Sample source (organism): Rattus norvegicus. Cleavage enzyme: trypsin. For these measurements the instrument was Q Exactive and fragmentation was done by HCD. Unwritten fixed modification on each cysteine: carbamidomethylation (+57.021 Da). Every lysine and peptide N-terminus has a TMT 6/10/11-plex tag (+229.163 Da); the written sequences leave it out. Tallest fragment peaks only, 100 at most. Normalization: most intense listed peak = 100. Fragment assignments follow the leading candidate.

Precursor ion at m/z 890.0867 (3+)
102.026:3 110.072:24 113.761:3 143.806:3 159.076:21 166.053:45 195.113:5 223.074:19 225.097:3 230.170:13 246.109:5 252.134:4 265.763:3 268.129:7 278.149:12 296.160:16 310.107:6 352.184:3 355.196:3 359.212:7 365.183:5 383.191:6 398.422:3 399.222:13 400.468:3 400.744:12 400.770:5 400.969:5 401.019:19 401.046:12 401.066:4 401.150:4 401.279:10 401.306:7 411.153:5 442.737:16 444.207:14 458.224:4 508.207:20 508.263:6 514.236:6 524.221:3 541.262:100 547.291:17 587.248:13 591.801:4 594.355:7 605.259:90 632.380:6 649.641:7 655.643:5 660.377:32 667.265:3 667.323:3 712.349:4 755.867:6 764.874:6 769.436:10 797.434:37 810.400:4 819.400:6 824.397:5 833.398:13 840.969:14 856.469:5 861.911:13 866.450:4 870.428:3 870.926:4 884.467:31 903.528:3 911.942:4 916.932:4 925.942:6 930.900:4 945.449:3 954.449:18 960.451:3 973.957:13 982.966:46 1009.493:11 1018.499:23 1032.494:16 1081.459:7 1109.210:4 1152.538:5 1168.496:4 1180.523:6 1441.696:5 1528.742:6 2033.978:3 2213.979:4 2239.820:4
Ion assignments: 166.053 y1; 223.074 y2; 310.107 y3; 411.153 y4; 508.207 y5; 605.259 y6; 359.212 b1; 547.291 b3; 660.377 b4; 797.434 b5; 399.222 b5^2; 884.467 b6; 442.737 b6^2; 591.801 b9^2; 1441.696 b12; 1528.742 b13; 764.874 b13^2; 833.398 b14^2; 861.911 b15^2; 925.942 b16^2; 954.449 b17^2; 982.966 b18^2; 1032.494 b19^2; 159.076 y2-CH4SO; 246.109 y3-CH4SO; 444.207 y5-CH4SO; 541.262 y6-CH4SO; 587.248 y6-H2O; 866.450 b6-H2O; 712.349 b12-H2O^2; 755.867 b13-H2O^2; 824.397 b14-H2O^2; 916.932 b16-H2O^2; 945.449 b17-H2O^2; 973.957 b18-H2O^2; 632.380 a4; 769.436 a5; 856.469 a6; 195.113 PP internal; 225.097 HS internal; 278.149 PPT-H2O internal; 296.160 PPT internal; 383.191 PPTS internal; 110.072 H immonium; 230.170 whole tag
Peptide: ETSLHSPSNTSASHGQGGVPPTSGM(ox)
Certainty: 99%
Elemental formula: C106[13C]4H175N32[15N]O42S
Calculated monoisotopic mass: 2667.2398 Da
Explained intensity: 73%
Cleavages seen: 19 of 24
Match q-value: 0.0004
Source protein: Synaptophysin-like 1 (Sypl1, A0A8I6A9F2)
Location: 301-325
Organism: Rattus norvegicus
Measured neutral mass: 2667.238 Da
Order not fixed by the main ion series: T2-S3, P7-N9, T10-A12